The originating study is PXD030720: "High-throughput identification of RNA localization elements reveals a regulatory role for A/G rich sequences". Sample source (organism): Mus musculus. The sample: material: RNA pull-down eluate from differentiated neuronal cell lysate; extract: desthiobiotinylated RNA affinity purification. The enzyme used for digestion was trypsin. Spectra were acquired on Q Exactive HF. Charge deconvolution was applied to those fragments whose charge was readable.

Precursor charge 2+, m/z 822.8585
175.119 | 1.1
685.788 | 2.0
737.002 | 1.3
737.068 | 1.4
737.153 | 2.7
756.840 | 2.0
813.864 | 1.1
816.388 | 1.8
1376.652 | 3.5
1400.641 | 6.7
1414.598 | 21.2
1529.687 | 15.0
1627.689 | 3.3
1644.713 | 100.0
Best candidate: DEPSRDEPSQEAER (probable)
Modified residues: none | Chemical formula: C64H101N21O30 | Error: +0.1 ppm | Cleavages seen: 4 of 13 | Protein: Gem-associated protein 5 (Gemin5, Q8BX17) | Residues: 1394-1407 | Taxon: Mus musculus | Precursor neutral mass: 1643.702 Da
Fragment ions: 1644.713 p; 1529.687 y13; 1400.641 y12; 756.840 y13-NH3++; 816.388 y7; 175.119 y1; 813.864 p-H2O++